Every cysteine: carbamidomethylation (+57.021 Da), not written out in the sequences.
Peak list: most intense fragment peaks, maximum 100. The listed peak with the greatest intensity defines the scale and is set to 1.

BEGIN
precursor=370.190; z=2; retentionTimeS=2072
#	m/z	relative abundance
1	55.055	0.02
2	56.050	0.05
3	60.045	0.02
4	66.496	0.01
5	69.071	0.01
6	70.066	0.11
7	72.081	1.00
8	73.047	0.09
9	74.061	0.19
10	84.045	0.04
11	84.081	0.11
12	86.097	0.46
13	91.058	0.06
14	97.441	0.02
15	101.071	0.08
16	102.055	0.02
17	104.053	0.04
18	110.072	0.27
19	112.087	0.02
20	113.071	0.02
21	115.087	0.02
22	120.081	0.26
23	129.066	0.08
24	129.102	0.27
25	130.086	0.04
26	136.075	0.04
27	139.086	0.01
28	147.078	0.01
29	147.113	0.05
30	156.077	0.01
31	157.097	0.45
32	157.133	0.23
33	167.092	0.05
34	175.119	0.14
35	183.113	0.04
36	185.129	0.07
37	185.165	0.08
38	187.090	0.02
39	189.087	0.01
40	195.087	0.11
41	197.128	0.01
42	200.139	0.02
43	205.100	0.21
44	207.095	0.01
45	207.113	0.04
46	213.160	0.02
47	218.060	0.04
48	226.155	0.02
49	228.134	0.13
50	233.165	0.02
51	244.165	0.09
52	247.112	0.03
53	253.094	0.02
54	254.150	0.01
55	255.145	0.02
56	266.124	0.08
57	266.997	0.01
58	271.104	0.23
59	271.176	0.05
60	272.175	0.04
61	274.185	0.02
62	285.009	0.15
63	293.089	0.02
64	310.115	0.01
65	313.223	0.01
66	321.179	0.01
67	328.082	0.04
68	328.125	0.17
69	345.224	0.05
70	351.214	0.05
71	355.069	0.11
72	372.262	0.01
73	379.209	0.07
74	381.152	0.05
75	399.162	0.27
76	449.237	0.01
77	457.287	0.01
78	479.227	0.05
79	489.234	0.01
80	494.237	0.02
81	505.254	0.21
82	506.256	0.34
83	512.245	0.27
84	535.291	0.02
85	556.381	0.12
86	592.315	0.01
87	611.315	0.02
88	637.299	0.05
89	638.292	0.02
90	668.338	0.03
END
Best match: AGVLAGHD (confidence 0.99)
Modifications: none
Elemental formula: C31H50N10O11
Observed mass: 738.365 Da
Cleavage: one end was not made by the enzyme
Residues whose order the peaks leave open: H7-D8
Labelled peaks: immonium V = 72.08; immonium L/I = 86.10; a2 = 101.07; immonium H = 110.07; b2 = 129.07; a3 = 200.14; b3 = 228.13; y2-H2O = 253.09; internal-AGH = 266.12; y2 = 271.10; y3-H2O = 310.12; y3 = 328.13; internal-LAGH = 379.21; y4-H2O = 381.15; y4 = 399.16; y5-H2O = 494.24; y5 = 512.25; y6 = 611.32; y7 = 668.34

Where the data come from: Organism: Mus musculus. Sample conditions: material: whole brain lysate immunoprecipitate; treatment: anti-Gαo IP, GDP; dose: 100 µM nucleotide; extract: gel plug in-gel tryptic digest. Enzymatic digestion was performed using trypsin. Acquisition instrument: Q Exactive Plus.